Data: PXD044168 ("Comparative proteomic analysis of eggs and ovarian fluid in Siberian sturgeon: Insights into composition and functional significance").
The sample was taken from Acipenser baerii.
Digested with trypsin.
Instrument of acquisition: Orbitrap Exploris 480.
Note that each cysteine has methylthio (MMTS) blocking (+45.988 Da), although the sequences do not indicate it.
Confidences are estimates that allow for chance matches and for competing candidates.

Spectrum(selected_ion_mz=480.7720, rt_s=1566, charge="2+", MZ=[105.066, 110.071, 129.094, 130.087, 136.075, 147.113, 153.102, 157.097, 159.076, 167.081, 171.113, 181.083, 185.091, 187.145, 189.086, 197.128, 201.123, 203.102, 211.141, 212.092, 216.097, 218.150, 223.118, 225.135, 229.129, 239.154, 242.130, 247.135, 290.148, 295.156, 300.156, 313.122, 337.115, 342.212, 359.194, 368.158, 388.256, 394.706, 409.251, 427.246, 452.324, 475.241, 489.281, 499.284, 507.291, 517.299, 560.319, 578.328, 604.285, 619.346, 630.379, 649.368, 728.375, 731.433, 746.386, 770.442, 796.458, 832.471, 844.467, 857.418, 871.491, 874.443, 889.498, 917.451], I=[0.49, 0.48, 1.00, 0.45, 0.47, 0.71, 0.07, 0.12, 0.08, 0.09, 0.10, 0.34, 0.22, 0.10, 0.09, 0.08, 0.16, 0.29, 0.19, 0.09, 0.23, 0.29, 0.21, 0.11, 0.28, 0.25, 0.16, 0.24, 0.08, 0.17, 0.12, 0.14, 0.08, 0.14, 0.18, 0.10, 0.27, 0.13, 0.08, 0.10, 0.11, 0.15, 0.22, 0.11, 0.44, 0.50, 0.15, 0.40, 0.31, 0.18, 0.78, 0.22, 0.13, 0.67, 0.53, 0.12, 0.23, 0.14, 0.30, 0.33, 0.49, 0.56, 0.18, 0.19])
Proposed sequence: AGTTLEGLAK - very strong, 99%
Mods: none; Calculated mass: 959.5288 Da; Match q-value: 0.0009; Observed mass: 959.529 Da; Stretches of unproven order: G7-L8
Assignments:
ion	m/z
y1	147.113
y2	218.150
y4	388.256
y5	517.299
y6	630.379
y7	731.433
y8	832.471
y9	889.498
y1-NH3	130.087
y2-NH3	201.123
y5-H2O	499.284
y9-H2O	871.491
internal LEG	300.156